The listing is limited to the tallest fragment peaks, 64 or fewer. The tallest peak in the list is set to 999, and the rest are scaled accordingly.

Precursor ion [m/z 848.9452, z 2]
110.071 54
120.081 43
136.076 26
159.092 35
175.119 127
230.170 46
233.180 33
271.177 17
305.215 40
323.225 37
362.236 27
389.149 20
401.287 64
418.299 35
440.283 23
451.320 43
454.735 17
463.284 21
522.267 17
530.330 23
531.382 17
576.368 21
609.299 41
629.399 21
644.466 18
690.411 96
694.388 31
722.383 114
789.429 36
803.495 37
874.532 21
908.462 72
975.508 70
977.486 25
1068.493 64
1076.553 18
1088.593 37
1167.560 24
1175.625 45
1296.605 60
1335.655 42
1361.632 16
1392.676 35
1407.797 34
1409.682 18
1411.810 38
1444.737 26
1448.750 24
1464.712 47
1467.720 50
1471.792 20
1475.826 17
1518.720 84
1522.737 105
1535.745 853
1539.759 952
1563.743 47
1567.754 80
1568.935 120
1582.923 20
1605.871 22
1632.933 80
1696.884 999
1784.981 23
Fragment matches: 175.119 = y1 +R, 401.287 = y3 +LI, 530.330 = y4 +E, 629.399 = y5 +V, 789.429 = y6 +C[Carbamidomethyl], 975.508 = y7 +W, 1088.593 = y8 +I, 1175.625 = y9 +S, 1335.655 = y10 +C[Carbamidomethyl], 362.236 = b1 +[TMTpro]-G, 522.267 = b2 +C[Carbamidomethyl], 609.299 = b3 +S, 722.383 = b4 +I, 908.462 = b5 +W, 1068.493 = b6 +C[Carbamidomethyl], 1167.560 = b7 +V, 1296.605 = b8 +E, 1409.682 = b9 +L, 271.177 = y2-NH3, 694.388 = a4, 1696.884 = precursor, 159.092 = immonium W, 305.215 = intact tag
Ranked matches:
- [TMTpro]-GC[Carbamidomethyl]SIWC[Carbamidomethyl]VELIR [secure, 99%]
Chemical formula: C68[13C]7H122N18[15N]2O20S2
Backbone bonds with an ion: 10 of 10
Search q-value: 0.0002
Taxon: Rattus norvegicus
Observed mass: 1695.876 Da

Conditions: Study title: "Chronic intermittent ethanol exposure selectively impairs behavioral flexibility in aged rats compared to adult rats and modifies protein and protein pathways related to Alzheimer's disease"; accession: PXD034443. Sample from Rattus norvegicus. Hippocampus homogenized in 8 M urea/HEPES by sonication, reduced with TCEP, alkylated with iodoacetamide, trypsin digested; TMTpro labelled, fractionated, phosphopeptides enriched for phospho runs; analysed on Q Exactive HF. The protease used was trypsin. Run on Q Exactive HF.